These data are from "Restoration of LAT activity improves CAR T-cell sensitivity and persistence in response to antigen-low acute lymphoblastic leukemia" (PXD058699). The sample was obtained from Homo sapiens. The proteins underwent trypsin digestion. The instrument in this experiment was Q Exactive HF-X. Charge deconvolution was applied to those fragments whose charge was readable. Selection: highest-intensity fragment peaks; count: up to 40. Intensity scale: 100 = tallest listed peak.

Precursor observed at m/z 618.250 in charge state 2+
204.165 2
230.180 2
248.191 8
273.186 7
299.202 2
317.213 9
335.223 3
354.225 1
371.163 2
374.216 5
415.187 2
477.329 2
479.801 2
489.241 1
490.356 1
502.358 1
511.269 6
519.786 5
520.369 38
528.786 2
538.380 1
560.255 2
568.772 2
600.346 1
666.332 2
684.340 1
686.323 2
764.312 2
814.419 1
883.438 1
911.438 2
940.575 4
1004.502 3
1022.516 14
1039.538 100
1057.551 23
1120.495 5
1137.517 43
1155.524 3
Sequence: RS[Phospho]KS[Phospho]QDQAR 0.90
Modified residues: phosphorylation on S2 and phosphorylation on S4; Intensity explained: 4%; Protein match: Serine/threonine-protein kinase PRP4 homolog (PRP4K, Q13523); Location: 229-237
Peak annotations: 354.225 b3-98, 374.216 y3, 489.241 y4, 686.323 y6-98, 764.312 b6-98, 814.419 y7-98